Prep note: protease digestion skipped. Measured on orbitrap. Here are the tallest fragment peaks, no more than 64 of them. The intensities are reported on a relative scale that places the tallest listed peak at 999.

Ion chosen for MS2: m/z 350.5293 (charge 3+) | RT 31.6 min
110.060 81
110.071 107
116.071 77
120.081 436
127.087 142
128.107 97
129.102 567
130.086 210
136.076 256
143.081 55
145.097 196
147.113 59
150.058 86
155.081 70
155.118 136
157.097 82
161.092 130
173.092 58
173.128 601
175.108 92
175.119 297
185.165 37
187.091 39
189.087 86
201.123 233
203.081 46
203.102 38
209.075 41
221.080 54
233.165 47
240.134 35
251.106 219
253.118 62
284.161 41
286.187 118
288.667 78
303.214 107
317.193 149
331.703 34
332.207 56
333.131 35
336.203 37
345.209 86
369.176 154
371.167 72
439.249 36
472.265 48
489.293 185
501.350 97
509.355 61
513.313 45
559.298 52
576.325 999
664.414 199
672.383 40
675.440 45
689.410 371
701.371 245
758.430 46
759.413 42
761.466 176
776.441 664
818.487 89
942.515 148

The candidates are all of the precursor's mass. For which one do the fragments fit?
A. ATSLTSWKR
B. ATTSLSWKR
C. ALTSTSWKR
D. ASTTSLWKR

Candidate B, ATTSLSWKR. The matched b and y ions number 7 for A, 10 for B, 5 for C and 5 for D.

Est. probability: 0.99
What each peak is:
145.097  a2
155.081  b2-H2O
173.092  b2
175.119  y1
286.187  y2-NH3
288.667  y4++
303.214  y2
336.203  y5-H2O++
345.209  y5++
439.249  y7++
472.265  y3-NH3
489.293  y3
559.298  y4-NH3
576.325  y4
672.383  y5-NH3
689.410  y5
758.430  y6-H2O
759.413  y6-NH3
776.441  y6